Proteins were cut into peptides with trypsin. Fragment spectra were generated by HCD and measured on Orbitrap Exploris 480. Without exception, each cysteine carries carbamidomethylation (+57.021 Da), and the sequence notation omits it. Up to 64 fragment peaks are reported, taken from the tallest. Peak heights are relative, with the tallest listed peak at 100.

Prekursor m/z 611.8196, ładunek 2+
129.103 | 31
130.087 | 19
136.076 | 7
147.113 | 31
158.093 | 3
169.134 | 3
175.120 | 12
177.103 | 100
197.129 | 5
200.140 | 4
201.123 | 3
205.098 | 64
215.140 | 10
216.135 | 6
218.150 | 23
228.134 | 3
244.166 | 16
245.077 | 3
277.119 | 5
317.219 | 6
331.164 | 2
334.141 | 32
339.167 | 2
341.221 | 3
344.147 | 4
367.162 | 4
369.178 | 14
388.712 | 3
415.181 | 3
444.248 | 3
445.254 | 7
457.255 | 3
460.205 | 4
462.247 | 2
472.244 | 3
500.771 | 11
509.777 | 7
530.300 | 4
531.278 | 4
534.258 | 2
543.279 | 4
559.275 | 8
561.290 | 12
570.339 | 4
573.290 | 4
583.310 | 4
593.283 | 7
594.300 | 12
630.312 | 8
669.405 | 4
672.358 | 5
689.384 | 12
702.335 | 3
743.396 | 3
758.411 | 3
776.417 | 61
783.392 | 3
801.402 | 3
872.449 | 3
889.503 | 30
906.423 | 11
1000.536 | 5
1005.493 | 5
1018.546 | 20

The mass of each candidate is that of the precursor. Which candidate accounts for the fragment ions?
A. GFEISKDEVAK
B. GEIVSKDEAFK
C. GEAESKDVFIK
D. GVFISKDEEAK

Which one? A, GFEISKDEVAK. Matched b and y ions per candidate: 17 for A, 3 for B, 2 for C and 4 for D.

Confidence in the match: firm
Ions assigned: [(147.113, "y1"), (218.150, "y2"), (317.219, "y3"), (561.290, "y5"), (689.384, "y6"), (776.417, "y7"), (388.712, "y7++"), (889.503, "y8"), (445.254, "y8++"), (1018.546, "y9"), (509.777, "y9++"), (583.310, "y10++"), (205.098, "b2"), (334.141, "b3"), (534.258, "b5"), (906.423, "b8"), (1005.493, "b9"), (129.103, "y1-H2O"), (130.087, "y1-NH3"), (200.140, "y2-H2O"), (201.123, "y2-NH3"), (543.279, "y5-H2O"), (672.358, "y6-NH3"), (758.411, "y7-H2O"), (1000.536, "y9-H2O"), (500.771, "y9-H2O++"), (177.103, "a2"), (216.135, "internal-SK"), (245.077, "internal-DE"), (277.119, "internal-FE"), (331.164, "internal-SKD"), (344.147, "internal-DEV"), (415.181, "internal-DEVA"), (444.248, "internal-ISKD"), (460.205, "internal-SKDE"), (472.244, "internal-KDEV")]